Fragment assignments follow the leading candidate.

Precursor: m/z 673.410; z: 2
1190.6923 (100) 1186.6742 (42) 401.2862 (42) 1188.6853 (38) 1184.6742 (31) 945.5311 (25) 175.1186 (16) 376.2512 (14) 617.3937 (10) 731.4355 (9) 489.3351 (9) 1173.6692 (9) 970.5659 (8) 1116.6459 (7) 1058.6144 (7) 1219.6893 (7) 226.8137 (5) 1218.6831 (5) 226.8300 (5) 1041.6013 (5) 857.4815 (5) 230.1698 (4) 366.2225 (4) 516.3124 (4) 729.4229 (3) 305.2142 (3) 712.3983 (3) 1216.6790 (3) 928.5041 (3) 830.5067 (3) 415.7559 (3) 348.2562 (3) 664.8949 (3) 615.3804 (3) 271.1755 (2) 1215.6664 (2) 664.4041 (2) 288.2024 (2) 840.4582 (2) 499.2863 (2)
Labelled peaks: y1 at 175.1186; y2 at 288.2024; y3 at 401.2862; y4 at 516.3124; y5 at 615.3804; y6 at 729.4229; y7 at 857.4815; y8 at 970.5659; b1 at 376.2512; b2 at 489.3351; b3 at 617.3937; b4 at 731.4355; b5 at 830.5067; b6 at 945.5311; b7 at 1058.6144; y2-NH3 at 271.1755; y4-NH3 at 499.2863; y6-NH3 at 712.3983; y7-NH3 at 840.4582; b6-NH3 at 928.5041; a1 at 348.2562; precursor-H2O^2 at 664.4041; precursor-NH3^2 at 664.8949; cleaved tag at 305.2142
ID: (+304.21)-ALQNVDLIR
Certainty: 99%
Runners-up: none close
Theoretical neutral mass: 1344.8050 Da; Share of listed intensity explained: 40%; Backbone bonds with an ion: 8 of 8; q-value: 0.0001; Measured neutral mass: 1344.805 Da; Residues the ladder does not order: none

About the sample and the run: Digest: trypsin. Run on Orbitrap Fusion Lumos.